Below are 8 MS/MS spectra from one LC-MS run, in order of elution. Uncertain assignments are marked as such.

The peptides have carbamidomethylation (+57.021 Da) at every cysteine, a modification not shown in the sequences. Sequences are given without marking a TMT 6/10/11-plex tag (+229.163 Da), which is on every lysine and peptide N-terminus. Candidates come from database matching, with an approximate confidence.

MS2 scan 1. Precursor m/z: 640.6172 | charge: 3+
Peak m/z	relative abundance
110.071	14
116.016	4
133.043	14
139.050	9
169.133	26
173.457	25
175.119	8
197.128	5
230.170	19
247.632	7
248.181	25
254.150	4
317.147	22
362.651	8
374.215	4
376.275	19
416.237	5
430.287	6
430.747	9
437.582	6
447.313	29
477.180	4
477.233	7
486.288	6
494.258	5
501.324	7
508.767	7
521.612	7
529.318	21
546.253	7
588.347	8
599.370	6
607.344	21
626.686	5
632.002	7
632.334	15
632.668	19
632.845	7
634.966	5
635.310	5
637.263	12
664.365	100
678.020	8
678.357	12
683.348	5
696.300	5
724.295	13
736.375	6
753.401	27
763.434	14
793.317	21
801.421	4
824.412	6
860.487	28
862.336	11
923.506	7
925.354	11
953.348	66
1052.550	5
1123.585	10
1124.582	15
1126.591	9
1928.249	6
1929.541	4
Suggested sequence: SCCSCCPLGCAK selected as M+2
Confidence: 0.90
Explained intensity: 29% | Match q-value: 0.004 | Precursor neutral mass: 1918.830 Da (M+2 peak)
Assignments: 133.043 is imm C(cam), 230.170 is cleaved tag, 376.275 is y1+, 430.287 is y2-NH3+, 447.313 is y2+, 477.233 is b2+, 607.344 is y3+, 637.263 is b3+, 664.365 is y4+, 696.300 is a4+, 724.295 is b4+

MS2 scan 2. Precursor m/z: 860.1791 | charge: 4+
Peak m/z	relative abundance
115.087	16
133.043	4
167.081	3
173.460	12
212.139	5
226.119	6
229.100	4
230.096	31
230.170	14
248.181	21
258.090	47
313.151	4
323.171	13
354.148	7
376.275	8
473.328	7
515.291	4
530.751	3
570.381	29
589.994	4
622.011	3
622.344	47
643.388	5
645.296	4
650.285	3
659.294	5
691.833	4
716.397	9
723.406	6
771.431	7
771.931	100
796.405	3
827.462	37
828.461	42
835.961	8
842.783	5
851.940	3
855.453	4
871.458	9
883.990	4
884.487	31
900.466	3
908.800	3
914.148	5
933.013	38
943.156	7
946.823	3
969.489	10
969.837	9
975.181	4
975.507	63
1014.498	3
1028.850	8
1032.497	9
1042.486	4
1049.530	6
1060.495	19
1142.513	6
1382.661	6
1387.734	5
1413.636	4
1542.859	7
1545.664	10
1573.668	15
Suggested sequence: CLPCPSQ[Ammonia-loss]SPSSCPPQPCTKPCPPK
Confidence: 0.65
Precursor neutral mass: 3436.687 Da
Assignments: 133.043 is imm C(cam), 226.119 is PQ internal, 230.096 is PC-CO internal, 230.170 is cleaved tag, 258.090 is PC internal, 323.171 is PPQ internal, 376.275 is y1+, 473.328 is y2+, 570.381 is y3+, 589.994 is y11+++, 622.344 is y12+++, 643.388 is y7++, 716.397 is PCTK internal, 723.406 is y8++, 771.931 is y9++, 827.462 is y5+, 835.961 is y10++, 884.487 is y11++, 933.013 is y12++, 1142.513 is b8+, 1413.636 is b11+, 1542.859 is y9+, 1545.664 is a12+, 1573.668 is b12+

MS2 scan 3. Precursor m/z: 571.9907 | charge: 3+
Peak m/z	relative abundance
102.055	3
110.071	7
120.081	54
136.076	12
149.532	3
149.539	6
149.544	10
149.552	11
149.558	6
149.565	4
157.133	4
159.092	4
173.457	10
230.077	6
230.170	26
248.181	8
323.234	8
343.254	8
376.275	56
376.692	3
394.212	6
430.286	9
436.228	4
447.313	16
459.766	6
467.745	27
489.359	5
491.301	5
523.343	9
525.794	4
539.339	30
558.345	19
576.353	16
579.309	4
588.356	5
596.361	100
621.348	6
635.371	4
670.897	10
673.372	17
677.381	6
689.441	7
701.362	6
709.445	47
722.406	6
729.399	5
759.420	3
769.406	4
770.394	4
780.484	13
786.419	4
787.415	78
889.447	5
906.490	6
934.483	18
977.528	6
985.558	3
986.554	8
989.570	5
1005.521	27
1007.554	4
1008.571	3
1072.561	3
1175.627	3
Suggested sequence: LSQN[Deamidated]NFALGYK
Confidence: 0.98
Explained intensity: 66% | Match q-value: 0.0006 | Precursor neutral mass: 1712.950 Da
Assignments: 120.081 is imm F, 136.076 is imm Y, 230.077 is N[Deamidated]N internal, 230.170 is cleaved tag, 343.254 is b1+, 376.275 is y1+, 430.286 is b2+, 539.339 is y2+, 558.345 is b3+, 596.361 is y3+, 673.372 is b4+, 709.445 is y4+, 759.420 is a5+, 769.406 is b5-H2O+, 770.394 is b5-NH3+, 780.484 is y5+, 787.415 is b5+, 906.490 is a6+, 934.483 is b6+, 977.528 is a7+, 1005.521 is b7+, 1175.627 is b9+

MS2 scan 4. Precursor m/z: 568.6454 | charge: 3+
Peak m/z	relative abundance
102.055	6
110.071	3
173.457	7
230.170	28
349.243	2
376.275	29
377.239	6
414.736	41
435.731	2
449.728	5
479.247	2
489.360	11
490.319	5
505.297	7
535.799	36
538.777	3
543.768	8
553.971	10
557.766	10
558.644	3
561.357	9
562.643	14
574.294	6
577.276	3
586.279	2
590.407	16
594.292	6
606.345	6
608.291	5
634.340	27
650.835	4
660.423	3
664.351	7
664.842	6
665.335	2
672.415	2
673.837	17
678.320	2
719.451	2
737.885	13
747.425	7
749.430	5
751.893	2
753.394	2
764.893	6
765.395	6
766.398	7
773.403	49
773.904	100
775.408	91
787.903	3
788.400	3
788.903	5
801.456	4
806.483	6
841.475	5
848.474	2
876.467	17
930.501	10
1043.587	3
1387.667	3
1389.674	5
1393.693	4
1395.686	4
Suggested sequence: FQELESETLK with a sodium ion in place of a proton (+21.982 Da); the site is not settled
Confidence: 0.90
Precursor neutral mass: 1702.914 Da
Assignments: 102.055 is imm E, 230.170 is cleaved tag, 349.243 is a1+, 376.275 is y1+, 377.239 is b1+, 489.360 is y2+, 505.297 is b2+, 535.799 is y7++, 562.643 is p-H2O+++, 590.407 is y3+, 606.345 is a3+, 634.340 is b3+, 664.351 is y9++, 719.451 is y4+, 747.425 is b4+, 806.483 is y5+

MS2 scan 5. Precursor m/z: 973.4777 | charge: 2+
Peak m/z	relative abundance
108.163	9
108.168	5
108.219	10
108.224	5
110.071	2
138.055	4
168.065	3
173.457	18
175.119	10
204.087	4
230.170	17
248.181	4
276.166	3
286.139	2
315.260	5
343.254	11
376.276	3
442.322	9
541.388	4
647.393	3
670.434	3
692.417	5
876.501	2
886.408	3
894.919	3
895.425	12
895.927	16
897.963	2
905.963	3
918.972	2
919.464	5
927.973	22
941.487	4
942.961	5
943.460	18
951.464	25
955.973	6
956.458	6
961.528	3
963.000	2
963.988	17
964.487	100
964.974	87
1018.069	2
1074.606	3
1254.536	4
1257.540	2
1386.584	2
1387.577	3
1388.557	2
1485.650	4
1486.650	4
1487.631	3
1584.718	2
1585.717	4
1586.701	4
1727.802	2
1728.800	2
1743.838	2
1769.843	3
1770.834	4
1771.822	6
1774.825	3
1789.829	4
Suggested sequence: LVVECVMNNVTCTR with a sodium ion in place of a proton (+21.982 Da) (unlocalised)
Confidence: 0.40
Precursor neutral mass: 1944.941 Da
Assignments: 175.119 is y1+, 230.170 is cleaved tag, 276.166 is y2+, 315.260 is a1+, 343.254 is b1+, 442.322 is b2+, 541.388 is b3+, 692.417 is b4+, 1254.536 is y10+, 1743.838 is a13+, 1771.822 is b13+

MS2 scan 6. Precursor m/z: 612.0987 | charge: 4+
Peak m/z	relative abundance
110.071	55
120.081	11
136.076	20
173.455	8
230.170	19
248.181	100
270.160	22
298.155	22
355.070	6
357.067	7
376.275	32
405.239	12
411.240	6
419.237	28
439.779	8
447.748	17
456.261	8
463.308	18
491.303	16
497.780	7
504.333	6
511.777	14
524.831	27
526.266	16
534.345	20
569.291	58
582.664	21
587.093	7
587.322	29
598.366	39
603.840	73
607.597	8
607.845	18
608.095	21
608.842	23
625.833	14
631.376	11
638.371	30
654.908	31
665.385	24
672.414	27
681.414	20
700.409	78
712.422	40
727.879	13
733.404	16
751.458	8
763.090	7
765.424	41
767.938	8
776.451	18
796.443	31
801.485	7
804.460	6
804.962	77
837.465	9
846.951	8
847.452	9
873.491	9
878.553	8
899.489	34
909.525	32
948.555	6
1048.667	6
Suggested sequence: KMGAPESGLAEYLFDK selected as M+2
Confidence: 0.80
Precursor neutral mass: 2444.366 Da (M+2 peak)
Assignments: 120.081 is imm F, 136.076 is imm Y, 230.170 is cleaved tag, 376.275 is y1+, 491.303 is y2+, 608.842 is b8++, 638.371 is y3+, 665.385 is b9++, 751.458 is y4+, 765.424 is b11++, 846.951 is b12++, 847.452 is b12++ 13C

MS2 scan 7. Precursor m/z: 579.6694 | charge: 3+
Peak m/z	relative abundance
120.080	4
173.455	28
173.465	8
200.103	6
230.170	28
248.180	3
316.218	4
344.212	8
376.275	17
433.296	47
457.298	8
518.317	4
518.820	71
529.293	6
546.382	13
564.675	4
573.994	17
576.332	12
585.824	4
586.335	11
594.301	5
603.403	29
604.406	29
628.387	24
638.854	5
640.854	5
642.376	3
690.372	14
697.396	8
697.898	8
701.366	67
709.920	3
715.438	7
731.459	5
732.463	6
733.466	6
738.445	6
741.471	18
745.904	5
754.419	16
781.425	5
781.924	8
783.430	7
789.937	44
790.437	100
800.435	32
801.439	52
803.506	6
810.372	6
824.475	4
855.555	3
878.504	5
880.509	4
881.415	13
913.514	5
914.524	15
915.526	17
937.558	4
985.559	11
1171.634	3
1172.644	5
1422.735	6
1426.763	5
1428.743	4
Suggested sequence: none found
Precursor neutral mass: 1735.986 Da

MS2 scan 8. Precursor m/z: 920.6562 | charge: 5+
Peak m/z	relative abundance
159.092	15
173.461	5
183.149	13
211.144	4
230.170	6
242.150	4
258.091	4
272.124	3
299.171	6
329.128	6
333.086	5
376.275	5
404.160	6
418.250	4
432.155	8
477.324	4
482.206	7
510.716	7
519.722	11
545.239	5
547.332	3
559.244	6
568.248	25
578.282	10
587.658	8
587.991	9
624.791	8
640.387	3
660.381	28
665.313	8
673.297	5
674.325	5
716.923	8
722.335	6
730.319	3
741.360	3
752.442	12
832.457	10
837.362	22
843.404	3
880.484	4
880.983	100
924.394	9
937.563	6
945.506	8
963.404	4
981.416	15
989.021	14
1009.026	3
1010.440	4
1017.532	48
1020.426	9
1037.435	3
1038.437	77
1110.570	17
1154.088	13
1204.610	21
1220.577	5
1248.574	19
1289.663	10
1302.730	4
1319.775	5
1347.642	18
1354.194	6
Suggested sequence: STCSGDSGGPLVCN[Deamidated]GVLQGITSWGSEPCALPERPSLYTK selected as M+2
Confidence: 0.70
Close rivals: STCSGDSGGPLVCNGVLQ[Deamidated]GITSWGSEPCALPERPSLYTK selected as M+2 [0.10]; STCSGDSGGPLVCNGVLQGITSWGSEPCALPERPSLYTK selected as M+3 [0.05]
The extra dalton could be deamidation or an isotope peak.
Precursor neutral mass: 4598.245 Da (M+2 peak)
Assignments, taking the likeliest candidate: 159.092 is imm W, 183.149 is PL-CO internal, 211.144 is PL internal, 230.170 is cleaved tag, 242.150 is LQ internal, 258.091 is PC internal, 272.124 is N[Deamidated]GV internal, 299.171 is LQG internal, 329.128 is PCA internal, 333.086 is CN[Deamidated]G internal, 376.275 is y1+, 418.250 is b2+, 432.155 is VCN[Deamidated]G internal, 477.324 is y2+, 547.332 is y7++, 578.282 is b3+, 587.658 is y13+++, 587.991 is y13+++ 13C, 640.387 is y3+, 660.381 is y9++, 665.313 is b4+, 716.923 is y10++, 722.335 is b5+, 752.442 is y11++, 832.457 is y12++, 837.362 is b6+, 880.983 is y13++, 924.394 is b7+, 937.563 is y6+, 945.506 is y14++, 963.404 is b8-H2O+, 981.416 is b8+, 989.021 is y15++, 1009.026 is y16-NH3++, 1010.440 is a9+, 1017.532 is y16++, 1020.426 is b9-H2O+, 1038.437 is b9+, 1110.570 is y17++, 1154.088 is y18++, 1204.610 is y19++, 1220.577 is a11+, 1248.574 is b11+, 1289.663 is y21++, 1302.730 is y9-NH3+, 1347.642 is b12+

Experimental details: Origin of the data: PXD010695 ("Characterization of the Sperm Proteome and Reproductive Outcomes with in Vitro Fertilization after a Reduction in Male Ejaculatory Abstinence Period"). The sample was obtained from Homo sapiens. Sample details: material: sperm from semen; clinical group: normal. Digestion of the proteins employed trypsin. Spectra were acquired by HCD fragmentation; the instrument was Orbitrap Fusion.